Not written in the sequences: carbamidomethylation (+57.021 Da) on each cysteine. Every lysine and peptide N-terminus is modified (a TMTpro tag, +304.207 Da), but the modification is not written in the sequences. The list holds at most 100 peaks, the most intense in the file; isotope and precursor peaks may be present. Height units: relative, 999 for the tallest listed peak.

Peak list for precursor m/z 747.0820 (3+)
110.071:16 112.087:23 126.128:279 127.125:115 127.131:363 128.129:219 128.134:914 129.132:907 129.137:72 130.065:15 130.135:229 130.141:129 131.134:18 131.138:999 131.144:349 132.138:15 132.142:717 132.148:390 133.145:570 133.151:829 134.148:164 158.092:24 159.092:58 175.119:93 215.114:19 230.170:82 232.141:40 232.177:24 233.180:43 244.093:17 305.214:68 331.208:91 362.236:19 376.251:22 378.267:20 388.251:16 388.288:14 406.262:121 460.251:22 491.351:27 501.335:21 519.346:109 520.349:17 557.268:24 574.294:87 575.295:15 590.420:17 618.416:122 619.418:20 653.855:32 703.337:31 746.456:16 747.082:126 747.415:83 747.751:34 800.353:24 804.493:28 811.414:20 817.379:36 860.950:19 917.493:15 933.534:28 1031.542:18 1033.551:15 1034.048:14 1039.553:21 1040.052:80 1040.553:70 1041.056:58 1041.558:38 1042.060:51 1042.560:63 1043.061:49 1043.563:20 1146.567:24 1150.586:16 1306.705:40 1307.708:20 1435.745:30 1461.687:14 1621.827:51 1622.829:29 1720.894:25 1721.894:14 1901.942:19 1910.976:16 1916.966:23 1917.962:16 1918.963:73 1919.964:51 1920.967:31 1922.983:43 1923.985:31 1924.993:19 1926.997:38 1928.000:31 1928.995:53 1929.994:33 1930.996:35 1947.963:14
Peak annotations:
- y1, 175.12
- y2, 232.14
- y3, 331.21
- y4, 460.25
- y5, 574.29
- y6, 703.34
- y7, 817.38
- y9, 1306.71
- y9(2+), 653.86
- y10, 1435.75
- y11, 1621.83
- y11(2+), 811.41
- y12, 1720.89
- y12(2+), 860.95
- y13(2+), 917.49
- b1, 406.26
- b2, 519.35
- b3, 618.42
- b4, 804.49
- b5, 933.53
- y1-NH3, 158.09
- y2-NH3, 215.11
- y5-NH3, 557.27
- y7-NH3, 800.35
- b2-H2O, 501.34
- a1, 378.27
- a2, 491.35
- a3, 590.42
- precursor(3+), 747.08
- internal NE, 244.09
- immonium R-NH3, 112.09
- immonium W, 159.09
- tag ion, 305.21
- tag reporter, 126.13
- tag reporter, 127.13
- tag reporter, 127.13
- tag reporter, 128.13
- tag reporter, 128.13
- tag reporter, 129.13
- tag reporter, 129.14
- tag reporter, 130.14
- tag reporter, 130.14
- tag reporter, 131.13
- tag reporter, 131.14
- tag reporter, 131.14
- tag reporter, 132.14
- tag reporter, 132.14
- tag reporter, 132.15
- tag reporter, 133.15
- tag reporter, 133.15
- tag reporter, 134.15
- b2 13C, 520.35
- y5 13C, 575.30
- b3 13C, 619.42
- precursor(3+) 13C, 747.42
- precursor(3+) 13C2, 747.75
- y9 13C, 1307.71
- y11 13C, 1622.83
- y12 13C, 1721.89
Candidate peptides:
  TIVWEGKNENEVGR (prob. 0.99)
Modified residues: only the fixed ones | Calculated monoisotopic mass: 2238.2254 Da | Mass error: -0.5 ppm | Matched intensity: 87% | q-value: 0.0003 | Protein: GDP-mannose 4,6 dehydratase (GMDS, O60547) | Protein's organism: Homo sapiens | Neutral mass: 2238.224 Da

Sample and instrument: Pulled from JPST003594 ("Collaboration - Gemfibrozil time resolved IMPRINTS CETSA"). Biological source: Homo sapiens. Peptides were produced with trypsin as the protease. Fragment spectra were generated by HCD and measured on Q Exactive.